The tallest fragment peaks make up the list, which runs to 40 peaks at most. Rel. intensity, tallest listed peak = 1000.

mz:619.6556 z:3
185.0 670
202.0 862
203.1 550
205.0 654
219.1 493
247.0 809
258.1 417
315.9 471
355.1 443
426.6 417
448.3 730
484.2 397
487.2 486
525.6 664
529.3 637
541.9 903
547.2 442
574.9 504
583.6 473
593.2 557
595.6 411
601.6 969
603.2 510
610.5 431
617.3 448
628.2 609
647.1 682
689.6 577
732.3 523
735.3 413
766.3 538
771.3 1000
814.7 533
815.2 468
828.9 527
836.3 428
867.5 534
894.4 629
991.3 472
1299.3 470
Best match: SNNFTTGQIYESVIRK [good, 90%]
Precursor error: +1.2 ppm
Matched intensity: 16%
Backbone bonds with an ion: 4 of 15
Protein match: CTP synthase (pyrG, Q0KCE5)
Position in protein: 86-101
Species: Cupriavidus necator
Precursor neutral mass: 1855.945 Da
Order not shown by the fragments: S1-N2, F4-I9, Y10-E11, S12-K16
Interpreted peaks:
b2	202.0
b11²⁺	628.2
y13²⁺	771.3
y14²⁺	828.9
y7	894.4

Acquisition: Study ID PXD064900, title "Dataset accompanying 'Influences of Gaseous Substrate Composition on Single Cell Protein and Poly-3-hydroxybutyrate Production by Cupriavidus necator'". This sample is of Cupriavidus necator H16 origin. Sample conditions: strain: H16 (ATCC 17699); material: cell pellet; medium: defined minimal medium DSM 55 modified. Proteins were proteolysed with trypsin. Instrument | Orbitrap Fusion Lumos. Fragments were measured at unit resolution, so match them within 0.5 m/z.